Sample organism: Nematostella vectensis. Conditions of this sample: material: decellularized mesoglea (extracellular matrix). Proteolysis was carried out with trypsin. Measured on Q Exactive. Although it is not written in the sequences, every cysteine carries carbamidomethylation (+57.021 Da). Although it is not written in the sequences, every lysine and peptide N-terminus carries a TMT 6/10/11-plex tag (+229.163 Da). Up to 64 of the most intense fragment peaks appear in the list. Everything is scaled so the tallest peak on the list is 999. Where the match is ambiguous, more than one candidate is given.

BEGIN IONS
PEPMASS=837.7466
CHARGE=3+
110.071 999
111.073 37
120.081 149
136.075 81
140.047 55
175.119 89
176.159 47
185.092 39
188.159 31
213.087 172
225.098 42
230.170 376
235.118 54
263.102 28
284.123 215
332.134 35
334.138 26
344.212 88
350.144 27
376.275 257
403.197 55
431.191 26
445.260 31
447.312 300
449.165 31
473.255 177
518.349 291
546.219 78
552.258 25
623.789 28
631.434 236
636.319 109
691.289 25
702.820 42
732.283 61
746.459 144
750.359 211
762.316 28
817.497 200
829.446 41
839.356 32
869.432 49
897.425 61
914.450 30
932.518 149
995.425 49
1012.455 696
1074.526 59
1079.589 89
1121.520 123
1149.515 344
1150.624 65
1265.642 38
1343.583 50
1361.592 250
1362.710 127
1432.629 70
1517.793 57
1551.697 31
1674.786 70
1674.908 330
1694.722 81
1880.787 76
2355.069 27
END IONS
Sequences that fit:
1) NEYNFDHPDAFDADLAAK - 99%
PTMs: only the fixed ones
Molecular formula: C107[13C]8H165N25[15N]2O36
Calculated monoisotopic mass: 2510.2120 Da
Precursor mass error: +2.4 ppm
Bonds covered: 17 of 17
Species: Nematostella vectensis
Measured neutral mass: 2510.218 Da
Residues whose order the peaks leave open: none
Labelled peaks: y1 376.275 | y2 447.312 | y3 518.349 | y4 631.434 | y5 746.459 | y6 817.497 | y7 932.518 | y8 1079.589 | y9 1150.624 | y11 1362.710 | b1 344.212 | b2 473.255 | b3 636.319 | b4 750.359 | b5 897.425 | b6 1012.455 | b7 1149.515 | b8^2 623.789 | b9 1361.592 | b10 1432.629 | b12 1694.722 | b14 1880.787 | b6-NH3 995.425 | b9-H2O 1343.583 | b12-NH3^2 839.356 | a2 445.260 | a5 869.432 | a7 1121.520 | PD-CO internal 185.092 | PD internal 213.087 | HP internal 235.118 | FD internal 263.102 | PDA internal 284.123 | DAF internal 334.138 | DHP internal 350.144 | PDAF internal 431.191 | DAFD internal 449.165 | PDAFD internal 546.219 | immonium H 110.071 | immonium F 120.081 | immonium Y 136.075 | cleaved tag 230.170 | immonium H iso1 111.073